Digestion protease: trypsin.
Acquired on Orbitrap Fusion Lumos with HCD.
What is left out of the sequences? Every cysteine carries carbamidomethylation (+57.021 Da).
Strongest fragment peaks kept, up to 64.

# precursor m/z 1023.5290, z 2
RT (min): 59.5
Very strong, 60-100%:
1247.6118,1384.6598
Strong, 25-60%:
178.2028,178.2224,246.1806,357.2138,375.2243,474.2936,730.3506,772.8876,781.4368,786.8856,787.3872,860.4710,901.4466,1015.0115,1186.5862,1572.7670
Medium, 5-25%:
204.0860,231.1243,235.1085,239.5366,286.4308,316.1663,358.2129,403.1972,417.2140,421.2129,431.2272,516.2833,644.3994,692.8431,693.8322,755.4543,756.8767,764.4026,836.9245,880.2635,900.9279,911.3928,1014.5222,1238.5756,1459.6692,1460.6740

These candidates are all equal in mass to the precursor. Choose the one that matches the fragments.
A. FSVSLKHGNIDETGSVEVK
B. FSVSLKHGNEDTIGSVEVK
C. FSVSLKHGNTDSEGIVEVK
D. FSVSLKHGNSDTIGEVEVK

It is C, FSVSLKHGNTDSEGIVEVK.

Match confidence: 99%
What each peak is: 246.1806 is y2 +VK; 375.2243 is y3 +E; 474.2936 is y4 +V; 644.3994 is y6 +GI; 860.4710 is y8 +SE; 1247.6118 is y12; 1384.6598 is y13 +H; 692.8431 is y13^2; 756.8767 is y14^2 +K; 235.1085 is b2 +FS; 421.2129 is b4 +VS; 1186.5862 is b11; 1459.6692 is b14 +SEG; 730.3506 is b14^2; 1572.7670 is b15 +I; 786.8856 is b15^2; 900.9279 is b17^2 +VE; 357.2138 is y3-H2O; 316.1663 is b3-H2O; 403.1972 is b4-H2O; 516.2833 is b5-H2O; 781.4368 is b7-H2O; 1014.5222 is precursor-H2O^2; 1015.0115 is precursor-NH3^2; 787.3872 is b15^2 M+1; 1460.6740 is b14 M+1